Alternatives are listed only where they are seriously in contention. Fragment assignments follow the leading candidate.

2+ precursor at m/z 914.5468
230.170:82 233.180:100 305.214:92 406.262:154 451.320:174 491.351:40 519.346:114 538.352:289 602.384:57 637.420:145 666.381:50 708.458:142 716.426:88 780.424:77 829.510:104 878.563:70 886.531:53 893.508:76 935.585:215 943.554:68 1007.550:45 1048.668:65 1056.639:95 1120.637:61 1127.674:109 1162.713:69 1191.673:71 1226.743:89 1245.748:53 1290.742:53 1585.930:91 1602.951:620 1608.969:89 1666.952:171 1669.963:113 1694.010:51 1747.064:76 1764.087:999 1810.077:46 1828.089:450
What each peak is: 1828.09 [precursor] | 538.35 [y2] | 935.59 [y7] | 451.32 [y1] | 406.26 [b1] | 637.42 [y3] | 708.46 [y4] | 519.35 [b2] | 1127.67 [b9-CH4SO] | 829.51 [b5-CH4SO] | 1056.64 [b8-CH4SO] | 305.21 [tag ion] | 1226.74 [b10-CH4SO] | 716.43 [b4-CH4SO] | 780.42 [b4] | 893.51 [b5] | 1191.67 [b9] | 878.56 [y6] | 1162.71 [y9] | 943.55 [b7-CH4SO] | 1048.67 [y8] | 1120.64 [b8] | 602.38 [b3-CH4SO] | 1290.74 [b10] | 1245.75 [y10-CH4SO] | 886.53 [b6-CH4SO] | 666.38 [b3] | 1007.55 [b7] | 491.35 [a2]
Assignment: [+304.2071]-TLM[+15.9949]NLGGLAVSK[+304.2071]
Confidence: 0.99
PTMs: a TMTpro tag on the N-terminus, oxidation on M3 and a TMTpro tag on K12
Theoretical neutral mass: 1827.0785 Da
Error: +0.3 ppm
Share of listed intensity explained: 56%
Cleavages seen: 11 of 11
Protein match: Transgelin (TAGLN2, A0A9F2R9M1)
Position in protein: 128-139
Protein's organism: Python bivittatus
Measured neutral mass: 1827.079 Da

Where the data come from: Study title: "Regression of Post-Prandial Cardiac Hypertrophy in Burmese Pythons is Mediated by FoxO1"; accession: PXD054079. The sample material stems from Python bivittatus. Experimental condition: material: heart ventricle tissue; mixed: pooled feeding timepoints (TMT multiplex). Proteins were digested with trypsin. Data were collected on Q Exactive HF-X. The peak lists were processed by MaxQuant, which moves fragments of known charge to their 1+ m/z.